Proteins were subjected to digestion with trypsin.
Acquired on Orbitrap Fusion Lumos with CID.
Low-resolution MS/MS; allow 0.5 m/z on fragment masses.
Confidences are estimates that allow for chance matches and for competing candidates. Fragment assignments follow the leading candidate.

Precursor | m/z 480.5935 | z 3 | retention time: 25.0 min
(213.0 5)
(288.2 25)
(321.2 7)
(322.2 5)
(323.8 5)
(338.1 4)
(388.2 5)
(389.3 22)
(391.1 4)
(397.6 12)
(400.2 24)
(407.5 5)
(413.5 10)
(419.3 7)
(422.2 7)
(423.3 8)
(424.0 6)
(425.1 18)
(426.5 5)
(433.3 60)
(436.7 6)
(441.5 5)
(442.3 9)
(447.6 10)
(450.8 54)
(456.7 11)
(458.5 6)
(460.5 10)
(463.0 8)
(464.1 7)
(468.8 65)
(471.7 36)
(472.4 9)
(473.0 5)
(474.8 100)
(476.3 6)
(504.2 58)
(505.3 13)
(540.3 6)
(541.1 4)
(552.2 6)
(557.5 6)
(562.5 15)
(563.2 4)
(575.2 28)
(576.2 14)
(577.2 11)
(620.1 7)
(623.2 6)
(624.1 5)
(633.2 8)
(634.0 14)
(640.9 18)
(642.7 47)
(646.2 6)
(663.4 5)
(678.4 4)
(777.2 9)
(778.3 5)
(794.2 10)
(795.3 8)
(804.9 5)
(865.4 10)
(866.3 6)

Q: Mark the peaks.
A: {"y2+ +LR": 288.2, "y3+ +H": 425.1, "y4+ +D": 540.3, "y5++ +T": 321.2, "y6+ +H(ox)": 794.2, "y6++": 397.6, "y7+ +A": 865.4, "y7++": 433.3, "y8++ +A": 468.8, "b3+ +(tmtpro)-QAA": 575.2, "b4+ +A": 646.2, "b5++ +H(ox)": 400.2, "b6++ +T": 450.8, "b9++ +DHL": 633.2, "y6-NH3+": 777.2, "a2+": 476.3, "b2+ or y9++": 504.2, "p-H2O+++": 474.8, "b3+ M+1": 576.2, "y6-NH3+ M+1": 778.3, "y7+ M+1": 866.3}

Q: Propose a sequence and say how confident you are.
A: (tmtpro)-QAAAH(ox)TDHLR
Est. probability: 0.90

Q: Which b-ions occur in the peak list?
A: b3, b4, b5, b6 and b9.

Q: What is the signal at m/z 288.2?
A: The m/z 288.2 peak is y2+, meaning the last 2 residues (LR), charge 1+.

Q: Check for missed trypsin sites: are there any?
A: Zero.

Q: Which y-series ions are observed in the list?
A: y2, y3, y4, y5, y6, y7 and y8.